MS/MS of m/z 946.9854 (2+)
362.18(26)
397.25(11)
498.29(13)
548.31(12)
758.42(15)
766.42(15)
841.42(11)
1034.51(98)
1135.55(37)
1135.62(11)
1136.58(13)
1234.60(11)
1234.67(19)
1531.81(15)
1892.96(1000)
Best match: YPTPSLVTPPEYASVGSK [tentative]
Observed mass: 1891.956 Da
Fragment annotation: [(1034.51, "y10"), (1135.55, "y11"), (1531.81, "y15"), (766.42, "y15 2+"), (1892.96, "precursor")]

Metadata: The study asks how abscisic acid signalling through protein phosphorylation changes during after-ripening, when barley seed dormancy is lost. Phosphoproteomes of embryos from barley grains were compared. Experimental condition: organism: Hordeum vulgare; material: seed embryo; extract: phosphopeptide enrichment (HAMMOC). Enzyme: trypsin. Acquisition was done on TripleTOF 5600.